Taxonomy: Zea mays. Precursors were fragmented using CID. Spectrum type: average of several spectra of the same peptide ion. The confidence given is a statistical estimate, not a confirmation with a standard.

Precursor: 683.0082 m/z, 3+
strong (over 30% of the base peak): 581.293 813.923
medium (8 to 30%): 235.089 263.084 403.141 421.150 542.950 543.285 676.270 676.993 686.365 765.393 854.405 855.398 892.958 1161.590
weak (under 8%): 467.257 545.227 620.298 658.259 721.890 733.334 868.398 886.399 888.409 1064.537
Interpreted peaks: a2 at 235.09 | b2 at 263.08 | b4-H2O at 403.14 | b4 at 421.15 | y11^2 at 581.29 | y6 at 620.30 | b7-H2O at 658.26 | b7 at 676.27 | precursor-H2O^3 at 676.99 | y13^2 at 686.37 | y14^2 at 721.89 | y15^2 at 765.39 | y16^2 at 813.92 | y8 at 854.41 | y8 13C at 855.40 | b9-H2O at 868.40 | b9 at 886.40 | y18^2 at 892.96 | y10 at 1064.54 | y11 at 1161.59
Candidates, best first: {"MMGTPSAPLPPLPHGSVSDR": "probable"}
Modifications: none
Formula: C88H143N25O27S2
Matched intensity: 85%
Backbone bonds with an ion: 9 of 19
Order taken from the database: G3-T4, P8-L9, P11-L12, P13-H14, G15-R20